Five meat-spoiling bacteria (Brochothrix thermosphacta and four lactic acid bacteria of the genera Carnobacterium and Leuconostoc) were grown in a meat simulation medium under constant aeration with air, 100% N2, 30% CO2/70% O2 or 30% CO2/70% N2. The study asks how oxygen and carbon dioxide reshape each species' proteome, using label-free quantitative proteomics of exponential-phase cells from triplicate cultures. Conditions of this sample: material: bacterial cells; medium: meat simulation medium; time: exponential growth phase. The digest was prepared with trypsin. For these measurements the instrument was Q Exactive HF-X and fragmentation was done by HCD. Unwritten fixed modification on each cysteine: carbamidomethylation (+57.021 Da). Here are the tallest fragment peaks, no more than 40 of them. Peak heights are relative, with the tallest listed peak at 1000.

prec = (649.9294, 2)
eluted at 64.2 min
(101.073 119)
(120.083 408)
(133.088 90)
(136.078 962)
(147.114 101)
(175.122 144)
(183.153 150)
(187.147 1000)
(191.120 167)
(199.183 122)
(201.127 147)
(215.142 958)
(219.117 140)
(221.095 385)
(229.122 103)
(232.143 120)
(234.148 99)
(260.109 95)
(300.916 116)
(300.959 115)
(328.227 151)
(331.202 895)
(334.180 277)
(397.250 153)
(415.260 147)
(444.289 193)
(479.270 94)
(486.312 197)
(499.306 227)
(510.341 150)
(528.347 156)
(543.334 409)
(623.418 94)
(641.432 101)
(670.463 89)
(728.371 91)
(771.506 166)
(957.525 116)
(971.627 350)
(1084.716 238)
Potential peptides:
* TLISLTLLIPSK (secure)
Modifications: none; Formula: C61H111N13O17; Monoisotopic mass: 1297.8221 Da; Precursor error: +17.0 ppm; Matched intensity: 53%; Backbone bonds with an ion: 9 of 11; Neutral mass: 1297.844 Da; Peptide ends: one end was not made by the enzyme; Order not fixed by the main ion series: T1-L2
Fragment ions: y1 at 147.114 | a2 at 187.147 | internal IS at 201.127 | b2 at 215.142 | y2 at 234.148 | b3 at 328.227 | y3 at 331.202 | b4-H2O at 397.250 | b4 at 415.260 | y4 at 444.289 | y9^2 at 486.312 | b5-H2O at 510.341 | b5 at 528.347 | y6 at 670.463 | y7 at 771.506 | y9 at 971.627 | y10 at 1084.716